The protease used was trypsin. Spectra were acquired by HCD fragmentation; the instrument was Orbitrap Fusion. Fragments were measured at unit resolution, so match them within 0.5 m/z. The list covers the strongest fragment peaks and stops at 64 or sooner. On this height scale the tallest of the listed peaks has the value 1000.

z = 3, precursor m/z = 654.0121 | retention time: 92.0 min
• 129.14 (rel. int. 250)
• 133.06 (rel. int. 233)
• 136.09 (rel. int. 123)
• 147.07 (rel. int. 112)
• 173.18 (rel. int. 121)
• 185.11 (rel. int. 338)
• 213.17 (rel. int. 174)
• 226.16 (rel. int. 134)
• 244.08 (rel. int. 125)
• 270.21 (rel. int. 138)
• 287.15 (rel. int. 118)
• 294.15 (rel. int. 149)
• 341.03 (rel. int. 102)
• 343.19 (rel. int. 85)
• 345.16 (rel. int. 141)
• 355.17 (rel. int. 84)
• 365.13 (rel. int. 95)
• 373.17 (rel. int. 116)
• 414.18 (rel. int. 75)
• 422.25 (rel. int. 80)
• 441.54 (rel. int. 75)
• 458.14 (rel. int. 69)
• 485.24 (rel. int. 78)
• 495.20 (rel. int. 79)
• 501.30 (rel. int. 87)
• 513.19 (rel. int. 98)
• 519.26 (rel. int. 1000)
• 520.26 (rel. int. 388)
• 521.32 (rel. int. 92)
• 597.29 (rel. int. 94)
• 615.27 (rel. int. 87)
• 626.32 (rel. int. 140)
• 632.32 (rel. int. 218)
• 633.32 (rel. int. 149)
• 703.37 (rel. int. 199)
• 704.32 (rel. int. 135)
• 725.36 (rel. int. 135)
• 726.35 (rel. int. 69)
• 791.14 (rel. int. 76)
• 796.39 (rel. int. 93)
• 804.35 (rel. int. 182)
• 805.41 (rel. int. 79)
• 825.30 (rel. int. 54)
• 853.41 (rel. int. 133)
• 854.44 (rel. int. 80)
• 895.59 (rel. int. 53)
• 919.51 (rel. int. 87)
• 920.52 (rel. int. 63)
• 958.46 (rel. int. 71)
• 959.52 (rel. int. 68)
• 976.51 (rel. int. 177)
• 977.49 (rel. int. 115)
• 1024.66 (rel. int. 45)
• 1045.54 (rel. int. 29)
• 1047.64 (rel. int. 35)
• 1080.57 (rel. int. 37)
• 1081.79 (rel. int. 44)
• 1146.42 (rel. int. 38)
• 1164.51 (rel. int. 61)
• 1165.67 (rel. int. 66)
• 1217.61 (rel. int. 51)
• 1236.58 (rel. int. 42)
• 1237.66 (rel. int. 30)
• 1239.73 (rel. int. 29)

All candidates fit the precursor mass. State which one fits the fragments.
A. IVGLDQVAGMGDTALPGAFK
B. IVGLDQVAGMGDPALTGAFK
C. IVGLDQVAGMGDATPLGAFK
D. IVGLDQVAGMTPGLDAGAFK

IVGLDQVAGMGDTALPGAFK, choice A. The b and y ion matches total 17 for A, 14 for B, 15 for C and 13 for D.

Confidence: 99%
Ion assignments: 129.14 y1-18, 147.07 y1, 185.11 a2, 213.17 b2, 270.21 b3, 294.15 y2, 365.13 y3, 422.25 y4, 501.30 y5-18, 519.26 y5, 520.26 y5 iso1, 615.27 y6-17, 626.32 b6, 632.32 y6, 703.37 y7, 725.36 b7, 726.35 b7 iso1, 796.39 b8, 804.35 y8, 805.41 y8 iso1, 853.41 b9, 854.44 b9 iso1, 919.51 y9, 920.52 y9 iso1, 958.46 y10-18, 976.51 y10, 977.49 y10 iso1, 1164.51 y12, 1217.61 y13-18